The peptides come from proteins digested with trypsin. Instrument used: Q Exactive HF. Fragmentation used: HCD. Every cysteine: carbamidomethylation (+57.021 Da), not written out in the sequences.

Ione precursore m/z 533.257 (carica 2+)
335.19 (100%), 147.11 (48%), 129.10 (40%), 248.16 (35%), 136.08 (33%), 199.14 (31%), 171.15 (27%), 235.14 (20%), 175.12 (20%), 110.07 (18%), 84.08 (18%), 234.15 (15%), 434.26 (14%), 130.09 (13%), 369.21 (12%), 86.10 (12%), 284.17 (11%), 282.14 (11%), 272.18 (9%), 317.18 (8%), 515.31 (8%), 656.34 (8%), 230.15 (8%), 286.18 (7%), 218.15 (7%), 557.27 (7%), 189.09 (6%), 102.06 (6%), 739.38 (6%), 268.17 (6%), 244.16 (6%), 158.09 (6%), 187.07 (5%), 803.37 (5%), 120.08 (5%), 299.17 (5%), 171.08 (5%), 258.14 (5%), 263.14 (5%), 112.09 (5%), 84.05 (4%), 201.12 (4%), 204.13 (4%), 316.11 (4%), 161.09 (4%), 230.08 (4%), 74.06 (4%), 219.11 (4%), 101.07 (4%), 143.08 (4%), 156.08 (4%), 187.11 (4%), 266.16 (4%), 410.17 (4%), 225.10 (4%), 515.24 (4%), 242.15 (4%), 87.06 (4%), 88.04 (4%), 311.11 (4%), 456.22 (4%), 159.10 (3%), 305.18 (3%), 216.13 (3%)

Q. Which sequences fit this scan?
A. VYM[+15.9949]VTGDHK, probability 99%

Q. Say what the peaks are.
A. 74.06: imm T, 84.08: imm K-NH3, 88.04: imm D, 110.07: imm H, 129.10: y1-H2O, 130.09: y1-NH3, 136.08: imm Y, 147.11: y1, 235.14: a2, 258.14: internal-VTG, 263.14: b2, 266.16: y2-H2O, 284.17: y2, 410.17: b3, 456.22: y4, 557.27: y5, 656.34: y6, 739.38: y7-CH4SO, 803.37: y7

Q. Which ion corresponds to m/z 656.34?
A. m/z 656.34 is y6: the last 6 residues (VTGDHK), charge 1+.

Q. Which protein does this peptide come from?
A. Cation-transporting P-type ATPase N-terminal domain-containing protein (catp-3, O16331, Caenorhabditis elegans), residues 651 to 659 (not unique: other genes encoding it, 1).